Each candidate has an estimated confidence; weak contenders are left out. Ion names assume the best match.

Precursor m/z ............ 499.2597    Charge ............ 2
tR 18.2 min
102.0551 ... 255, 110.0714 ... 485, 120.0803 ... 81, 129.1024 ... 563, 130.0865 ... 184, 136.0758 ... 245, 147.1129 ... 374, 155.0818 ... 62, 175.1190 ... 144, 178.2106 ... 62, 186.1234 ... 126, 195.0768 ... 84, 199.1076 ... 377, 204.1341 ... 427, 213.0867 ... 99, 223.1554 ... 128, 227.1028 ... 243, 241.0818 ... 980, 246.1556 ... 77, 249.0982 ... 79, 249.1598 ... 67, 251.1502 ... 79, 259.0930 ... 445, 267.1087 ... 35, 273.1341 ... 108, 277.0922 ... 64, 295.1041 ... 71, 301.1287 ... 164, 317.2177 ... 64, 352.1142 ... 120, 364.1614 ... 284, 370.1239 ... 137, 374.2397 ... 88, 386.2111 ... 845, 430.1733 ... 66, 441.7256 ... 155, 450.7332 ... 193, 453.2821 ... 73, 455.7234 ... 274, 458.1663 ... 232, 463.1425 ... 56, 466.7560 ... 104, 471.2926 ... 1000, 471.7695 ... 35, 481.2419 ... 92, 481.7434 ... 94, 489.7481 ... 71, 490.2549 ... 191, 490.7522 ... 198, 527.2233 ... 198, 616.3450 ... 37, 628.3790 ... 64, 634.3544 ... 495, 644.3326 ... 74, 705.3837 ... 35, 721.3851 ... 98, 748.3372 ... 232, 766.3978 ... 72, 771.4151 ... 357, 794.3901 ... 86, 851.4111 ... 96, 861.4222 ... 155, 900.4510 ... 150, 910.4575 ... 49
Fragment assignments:
mz,ion
147.1129,y_1 +K
204.1341,y_2 +G
317.2177,y_3 +L
374.2397,y_4 +G
471.2926,y_5 +P
634.3544,y_6 +Y
771.4151,y_7 +H
386.2111,y_7^2
900.4510,y_8 +E
450.7332,y_8^2
227.1028,b_2 +PE
364.1614,b_3 +H
527.2233,b_4 +Y
794.3901,b_7 +PGL
851.4111,b_8 +G
129.1024,y_1-18
130.0865,y_1-17
186.1234,y_2-18
441.7256,y_8-18^2
199.1076,a_2
766.3978,a_7
490.2549,prec-18^2
155.0818,int(PG)
249.0982,int(EH-18)
267.1087,int(EH)
273.1341,int(HY-28)
301.1287,int(HY)
430.1733,int(EHY)
102.0551,imm(E)
110.0714,imm(H)
136.0758,imm(Y)
490.7522,prec-18^2 isotope
Candidates: {"PEHYPGLGK": "99%"}
Modifications: none; Elemental formula: C46H68N12O13; Precursor error: +2.0 ppm; Backbone bonds with an ion: 8 of 8; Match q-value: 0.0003; Neutral mass: 996.505 Da; Residues whose order the peaks leave open: none

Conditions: The sample: run type: standard; material: synthetic tryptic peptide pool. Run on Orbitrap Fusion ETD, fragmented with HCD. No biological sample was used; the peptides were synthesised.